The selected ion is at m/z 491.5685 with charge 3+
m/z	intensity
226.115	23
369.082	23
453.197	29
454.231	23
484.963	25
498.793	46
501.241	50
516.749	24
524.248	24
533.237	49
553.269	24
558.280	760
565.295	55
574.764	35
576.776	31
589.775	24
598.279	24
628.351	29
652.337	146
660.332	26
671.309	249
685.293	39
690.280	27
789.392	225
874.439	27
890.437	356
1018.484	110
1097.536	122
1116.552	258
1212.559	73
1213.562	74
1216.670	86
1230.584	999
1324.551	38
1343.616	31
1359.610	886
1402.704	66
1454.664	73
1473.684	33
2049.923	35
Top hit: LEDPQTHSNRIY
Est. probability: 99%
PTMs: none | Chemical formula: C63H97N19O22 | Calculated mass: 1471.7056 Da | Bonds covered: 9 of 11 | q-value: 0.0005 | Protein's organism: Homo sapiens | Observed mass: 1471.684 Da | Residues whose order the peaks leave open: N9-R10, I11-Y12
Matched peaks:
| m/z | ion |
|---|---|
| 226.12 | int. PQ |
| 501.24 | y_8-NH3++ |
| 558.28 | y_9++ |
| 565.30 | y_4 |
| 589.78 | b_10++ |
| 652.34 | y_5 |
| 671.31 | y_11-H2O++ |
| 789.39 | y_6 |
| 890.44 | y_7 |
| 1018.48 | y_8 |
| 1097.54 | y_9-H2O |
| 1212.56 | y_10-H2O |
| 1213.56 | y_10-NH3 |
| 1230.58 | y_10 |
| 1359.61 | y_11 |

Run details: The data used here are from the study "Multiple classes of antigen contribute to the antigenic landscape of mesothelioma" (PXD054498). In terms of species, the sample is from Homo sapiens. Experimental condition: material: pleural effusion cells; clinical group: epithelioid malignant pleural mesothelioma; extract: HLA class I peptides (W6/32 immunoprecipitation). The peptides went into the measurement without being digested by a protease. MS/MS acquired on Bruker Daltonics timsTOF series.